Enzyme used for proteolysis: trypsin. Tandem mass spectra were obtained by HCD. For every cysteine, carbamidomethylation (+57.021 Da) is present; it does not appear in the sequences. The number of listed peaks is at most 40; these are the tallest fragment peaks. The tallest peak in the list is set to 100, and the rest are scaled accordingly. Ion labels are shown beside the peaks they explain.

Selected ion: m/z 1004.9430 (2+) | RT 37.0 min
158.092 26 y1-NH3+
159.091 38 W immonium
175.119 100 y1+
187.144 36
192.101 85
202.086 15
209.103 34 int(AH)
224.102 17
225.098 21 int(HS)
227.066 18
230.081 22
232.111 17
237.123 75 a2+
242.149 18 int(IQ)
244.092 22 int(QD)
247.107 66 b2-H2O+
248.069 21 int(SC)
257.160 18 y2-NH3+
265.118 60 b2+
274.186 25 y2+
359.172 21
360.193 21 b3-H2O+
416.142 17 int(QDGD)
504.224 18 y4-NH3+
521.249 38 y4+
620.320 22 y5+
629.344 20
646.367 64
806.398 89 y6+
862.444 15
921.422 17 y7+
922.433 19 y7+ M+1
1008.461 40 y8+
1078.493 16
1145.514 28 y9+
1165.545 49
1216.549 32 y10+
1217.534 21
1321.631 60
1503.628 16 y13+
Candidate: YTIQDGDAHSDWVSCVR
P(correct): 99%
Modifications: only the fixed ones; Chemical formula: C85H125N25O30S; Precursor mass error: -1.5 ppm; Intensity explained: 65%; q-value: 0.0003; Precursor neutral mass: 2007.871 Da; Residues the ladder does not order: Y1-T2, I3-Q4, D5-D7, S14-C15